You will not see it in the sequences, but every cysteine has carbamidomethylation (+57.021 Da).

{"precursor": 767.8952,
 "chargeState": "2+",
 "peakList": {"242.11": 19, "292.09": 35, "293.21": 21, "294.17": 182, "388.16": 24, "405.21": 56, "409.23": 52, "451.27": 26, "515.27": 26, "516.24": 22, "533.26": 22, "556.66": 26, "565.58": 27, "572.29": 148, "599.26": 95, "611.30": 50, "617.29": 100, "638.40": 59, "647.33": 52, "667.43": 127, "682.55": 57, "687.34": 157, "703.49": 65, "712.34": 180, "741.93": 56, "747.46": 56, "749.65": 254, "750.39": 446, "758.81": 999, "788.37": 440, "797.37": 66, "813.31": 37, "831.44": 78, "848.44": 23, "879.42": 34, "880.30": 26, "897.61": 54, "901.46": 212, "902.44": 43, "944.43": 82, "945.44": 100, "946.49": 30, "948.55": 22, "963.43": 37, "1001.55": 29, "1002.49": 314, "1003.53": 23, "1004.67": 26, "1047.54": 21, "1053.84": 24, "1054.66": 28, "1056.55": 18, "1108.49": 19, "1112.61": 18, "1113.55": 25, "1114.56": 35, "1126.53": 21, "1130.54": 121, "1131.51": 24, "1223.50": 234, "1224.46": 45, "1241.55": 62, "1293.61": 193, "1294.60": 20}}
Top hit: QLYQTLTDYDIR(+6) (99%)
Chemical formula: C62[13C]6H105N17O23
Precursor error: -0.8 ppm
Labelled peaks:
m/z 242.11: b2+
m/z 294.17: y2+
m/z 388.16: b3-NH3+
m/z 405.21: b3+
m/z 409.23: y3+
m/z 451.27: y7++
m/z 515.27: b4-H2O+
m/z 533.26: b4+
m/z 572.29: y4+
m/z 617.29: b5-NH3+
m/z 647.33: y10++
m/z 687.34: y5+
m/z 747.46: b6+
m/z 758.81: precursor-H2O++
m/z 788.37: y6+
m/z 831.44: b7-NH3+
m/z 848.44: b7+
m/z 901.46: y7+
m/z 902.44: y7+ isotope
m/z 945.44: b8-H2O+
m/z 963.43: b8+
m/z 1002.49: y8+
m/z 1003.53: y8+ isotope
m/z 1108.49: b9-H2O+
m/z 1112.61: y9-H2O+
m/z 1113.55: y9-NH3+
m/z 1126.53: b9+
m/z 1130.54: y9+
m/z 1131.51: y9+ isotope
m/z 1223.50: b10-H2O+
m/z 1241.55: b10+
m/z 1293.61: y10+
m/z 1294.60: y10+ isotope

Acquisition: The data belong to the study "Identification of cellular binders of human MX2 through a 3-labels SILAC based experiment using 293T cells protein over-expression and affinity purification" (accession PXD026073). This sample is of Homo sapiens origin. Recorded for this sample: strain: 293T; material: cell lysate; extract: streptavidin affinity purification. The peptides result from digestion with trypsin. Data acquired on LTQ Orbitrap Velos. Fragment tolerance: 0.5 m/z.